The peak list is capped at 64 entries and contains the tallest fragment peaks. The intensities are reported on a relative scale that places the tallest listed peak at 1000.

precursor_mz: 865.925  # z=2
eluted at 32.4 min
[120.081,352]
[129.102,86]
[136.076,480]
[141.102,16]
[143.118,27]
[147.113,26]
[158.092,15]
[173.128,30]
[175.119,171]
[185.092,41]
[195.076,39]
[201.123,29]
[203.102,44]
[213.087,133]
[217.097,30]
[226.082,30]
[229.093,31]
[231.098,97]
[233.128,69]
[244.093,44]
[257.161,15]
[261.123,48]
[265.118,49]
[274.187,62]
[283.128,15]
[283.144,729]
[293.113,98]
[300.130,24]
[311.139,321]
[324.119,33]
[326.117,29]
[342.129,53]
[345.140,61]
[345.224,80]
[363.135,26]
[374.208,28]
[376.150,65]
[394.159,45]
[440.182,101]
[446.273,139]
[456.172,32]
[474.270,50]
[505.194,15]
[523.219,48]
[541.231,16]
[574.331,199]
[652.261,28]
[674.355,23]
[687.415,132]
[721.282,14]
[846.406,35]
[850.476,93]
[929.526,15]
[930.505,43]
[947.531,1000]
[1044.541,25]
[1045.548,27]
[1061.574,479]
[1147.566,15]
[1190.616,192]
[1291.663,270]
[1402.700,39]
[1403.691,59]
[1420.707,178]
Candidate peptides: {"FYETENPYLQTAVR": "99%"}
Modifications: none
Chemical formula: C79H115N19O25
Theoretical neutral mass: 1729.8312 Da
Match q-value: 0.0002
Protein match: Iron-sulfur cluster carrier protein (apbC, A0AAQ2Z8T2)
Residues: 264-277
Observed mass: 1729.835 Da
Fragment annotation:
[120.081,352] immonium F
[129.102,86] none
[136.076,480] immonium Y
[141.102,16] none
[143.118,27] none
[147.113,26] none
[158.092,15] y(1)-NH3
[173.128,30] none
[175.119,171] y(1)
[185.092,41] none
[195.076,39] none
[201.123,29] none
[203.102,44] ET-CO internal
[213.087,133] ET-H2O internal
[217.097,30] none
[226.082,30] EN-H2O internal
[229.093,31] none
[231.098,97] ET internal
[233.128,69] PY-CO internal
[244.093,44] EN internal
[257.161,15] y(2)-NH3
[261.123,48] PY internal
[265.118,49] YE-CO internal
[274.187,62] y(2)
[283.128,15] none
[283.144,729] a(2)
[293.113,98] YE internal
[300.130,24] none
[311.139,321] b(2)
[324.119,33] none
[326.117,29] none
[342.129,53] none
[345.140,61] TEN internal
[345.224,80] y(3)
[363.135,26] none
[374.208,28] PYL internal
[376.150,65] YET-H2O internal
[394.159,45] YET internal
[440.182,101] b(3)
[446.273,139] y(4)
[456.172,32] none
[474.270,50] y(8)++
[505.194,15] none
[523.219,48] b(4)-H2O
[541.231,16] b(4)
[574.331,199] y(5)
[652.261,28] b(5)-H2O
[674.355,23] PYLQTA internal
[687.415,132] y(6)
[721.282,14] none
[846.406,35] none
[850.476,93] y(7)
[929.526,15] y(8)-H2O
[930.505,43] y(8)-NH3
[947.531,1000] y(8)
[1044.541,25] y(9)-NH3
[1045.548,27] y(9)-NH3 M+1
[1061.574,479] y(9)
[1147.566,15] none
[1190.616,192] y(10)
[1291.663,270] y(11)
[1402.700,39] y(12)-H2O
[1403.691,59] y(12)-NH3
[1420.707,178] y(12)

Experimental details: The sample was prepared from Roseburia intestinalis L1-82. Recorded for this sample: strain: L1-82; genome: PRJNA30005; medium: YCFA with 0.5% acetylated galactoglucomannan; time: mid-exponential phase. Digestion was done with trypsin. Fragmentation: HCD; instrument: Q Exactive.